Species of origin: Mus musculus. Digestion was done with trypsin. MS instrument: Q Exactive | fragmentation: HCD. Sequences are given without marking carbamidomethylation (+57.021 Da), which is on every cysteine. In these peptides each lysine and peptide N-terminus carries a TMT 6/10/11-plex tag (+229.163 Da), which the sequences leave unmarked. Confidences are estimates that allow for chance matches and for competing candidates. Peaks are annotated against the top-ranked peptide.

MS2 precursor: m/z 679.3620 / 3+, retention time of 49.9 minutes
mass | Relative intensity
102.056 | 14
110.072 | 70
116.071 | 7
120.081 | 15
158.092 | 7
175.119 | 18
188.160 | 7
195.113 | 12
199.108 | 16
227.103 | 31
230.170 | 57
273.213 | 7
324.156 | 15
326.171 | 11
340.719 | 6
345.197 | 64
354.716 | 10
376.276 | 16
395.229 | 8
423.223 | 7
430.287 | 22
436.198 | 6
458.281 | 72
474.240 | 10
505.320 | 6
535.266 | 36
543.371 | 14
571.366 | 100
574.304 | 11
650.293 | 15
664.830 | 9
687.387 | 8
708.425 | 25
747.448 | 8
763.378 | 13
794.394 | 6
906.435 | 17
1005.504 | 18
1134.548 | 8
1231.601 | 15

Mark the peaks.
175.12  y1 +R
436.20  y3 +TC
535.27  y4 +V
650.29  y5 +D
763.38  y6 +L
906.44  y7 +E[Methyl]
1005.50  y8 +V
1134.55  y9 +E
1231.60  y10 +P
664.83  y11++ +P
345.20  b1 +D
458.28  b2 +I
571.37  b3 +L
708.43  b4 +H
354.72  b4++
158.09  y1-NH3
430.29  a2
543.37  a3
195.11  int(PP)
199.11  int(PE-CO)
227.10  int(PE)
324.16  int(PPE)
326.17  int(PEV)
423.22  int(PPEV)
102.06  Imm-E
110.07  Imm-H
230.17  intact tag

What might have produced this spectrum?
DILHPPEVE[Methyl]LDVTCR
Confidence: probable, 90%